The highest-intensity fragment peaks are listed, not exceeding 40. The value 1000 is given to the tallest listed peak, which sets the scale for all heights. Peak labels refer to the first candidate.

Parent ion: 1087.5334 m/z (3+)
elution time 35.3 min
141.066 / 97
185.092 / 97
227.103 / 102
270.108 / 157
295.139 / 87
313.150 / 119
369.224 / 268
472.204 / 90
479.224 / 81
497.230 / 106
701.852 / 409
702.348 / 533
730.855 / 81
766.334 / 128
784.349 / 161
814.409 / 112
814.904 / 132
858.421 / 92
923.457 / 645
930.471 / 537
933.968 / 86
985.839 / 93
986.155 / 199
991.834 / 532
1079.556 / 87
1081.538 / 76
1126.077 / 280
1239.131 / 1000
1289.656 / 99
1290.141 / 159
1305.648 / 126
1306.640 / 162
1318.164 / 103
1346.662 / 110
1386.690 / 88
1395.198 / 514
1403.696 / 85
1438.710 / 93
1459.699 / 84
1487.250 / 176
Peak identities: 141.07 b2-H2O | 185.09 internal-PS | 227.10 internal-EP | 270.11 b3-H2O | 313.15 internal-PGGT | 369.22 y3 | 472.20 b5 | 701.85 y13 2+ | 702.35 y13 2+ 13C | 766.33 b9-H2O | 784.35 b9 | 814.41 y16 2+ | 814.90 y16 2+ 13C | 923.46 y8 | 991.83 y30 3+ | 1079.56 y10 | 1081.54 p-H2O 3+ | 1126.08 y22 2+ | 1239.13 y24 2+ | 1289.66 y25 2+ | 1305.65 y12 | 1318.16 y26 2+ | 1346.66 y27 2+ | 1386.69 y28-NH3 2+ | 1395.20 y28 2+ | 1438.71 y29 2+ | 1459.70 y14 | 1487.25 y30 2+
Candidate sequences:
  GTEPSPGGTPQ(+0.98)PSRPVSPAGPPEGVPEEAQPPR [very likely, 90%]
Mass error: +1.2 ppm
Share of listed intensity explained: 78%
Bonds covered: 15 of 32
Protein match: B-cell CLL/lymphoma 7 protein family member C (BCL7C, Q8WUZ0)

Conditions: Source species: Homo sapiens. Digestion protease: trypsin. Note that fragmentation was by HCD.